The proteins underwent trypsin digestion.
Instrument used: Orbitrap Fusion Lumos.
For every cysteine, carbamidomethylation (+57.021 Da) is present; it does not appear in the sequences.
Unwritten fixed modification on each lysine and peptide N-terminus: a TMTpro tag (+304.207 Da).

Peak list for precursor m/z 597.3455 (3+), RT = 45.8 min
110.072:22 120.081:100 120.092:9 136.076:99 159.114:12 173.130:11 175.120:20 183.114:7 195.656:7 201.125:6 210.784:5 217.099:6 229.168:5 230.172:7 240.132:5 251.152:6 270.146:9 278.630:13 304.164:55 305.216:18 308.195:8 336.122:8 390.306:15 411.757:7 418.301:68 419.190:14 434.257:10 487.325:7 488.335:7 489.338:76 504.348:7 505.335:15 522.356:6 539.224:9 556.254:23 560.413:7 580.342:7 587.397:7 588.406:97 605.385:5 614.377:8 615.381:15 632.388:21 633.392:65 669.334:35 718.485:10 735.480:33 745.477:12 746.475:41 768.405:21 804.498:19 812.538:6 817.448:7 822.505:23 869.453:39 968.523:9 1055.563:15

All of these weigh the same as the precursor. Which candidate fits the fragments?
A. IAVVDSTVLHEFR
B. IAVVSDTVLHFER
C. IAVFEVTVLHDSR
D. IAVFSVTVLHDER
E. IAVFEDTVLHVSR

D; IAVFSVTVLHDER.

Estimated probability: 99%
Assignments:
imm H 110.07
imm F 120.08
VT-CO internal 173.13
y(1) 175.12
VT-H2O internal 183.11
VT internal 201.13
LH internal 251.15
y(4)^2 278.63
y(2) 304.16
tag ion 305.22
a(1) 390.31
b(1) 418.30
y(3) 419.19
b(2) 489.34
y(4)-NH3 539.22
y(4) 556.25
a(3) 560.41
b(3) 588.41
y(5) 669.33
b(4) 735.48
y(6) 768.41
b(5)-H2O 804.50
b(5) 822.51
y(7) 869.45
y(8) 968.52
y(9) 1055.56